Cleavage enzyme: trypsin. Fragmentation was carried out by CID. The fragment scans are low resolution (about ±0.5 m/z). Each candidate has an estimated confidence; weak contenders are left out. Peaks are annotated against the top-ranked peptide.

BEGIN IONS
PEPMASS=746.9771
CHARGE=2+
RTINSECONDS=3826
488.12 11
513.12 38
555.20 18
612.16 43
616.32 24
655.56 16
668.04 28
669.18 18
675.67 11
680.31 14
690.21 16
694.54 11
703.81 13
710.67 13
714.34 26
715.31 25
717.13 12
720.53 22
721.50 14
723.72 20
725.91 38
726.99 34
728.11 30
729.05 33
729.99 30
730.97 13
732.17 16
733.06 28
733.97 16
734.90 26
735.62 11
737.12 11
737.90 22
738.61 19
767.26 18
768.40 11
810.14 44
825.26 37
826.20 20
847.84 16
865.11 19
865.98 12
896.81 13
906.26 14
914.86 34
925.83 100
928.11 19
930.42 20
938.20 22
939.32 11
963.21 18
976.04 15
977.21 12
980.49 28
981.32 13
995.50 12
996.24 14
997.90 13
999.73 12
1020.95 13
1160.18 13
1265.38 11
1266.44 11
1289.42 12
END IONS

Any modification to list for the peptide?
No, none.

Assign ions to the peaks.
y_5 513.12, y_6 +V 612.16, y_8 +VN 825.26, y_9 +I 938.20, y_12 +VDL 1265.38, b_5 555.20, b_6 +I 668.04, b_7 +V 767.26, b_9 +NV 980.49, b_12 +PVL 1289.42, prec-18^2+ 737.90, b_7 isotope 768.40, y_8 isotope 826.20, y_9 isotope 939.32, b_9 isotope 981.32, y_12 isotope 1266.44

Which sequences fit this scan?
VKVDLIVNVPVLGK (prob. 99%)

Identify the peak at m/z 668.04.
m/z 668.04 corresponds to b_6, i.e. the first 6 residues (VKVDLI), charge 1+.

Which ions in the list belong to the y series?
y5, y6, y8, y9 and y12.

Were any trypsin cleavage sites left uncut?
Count: 1. Location: after K2.

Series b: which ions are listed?
b5, b6, b7, b9 and b12.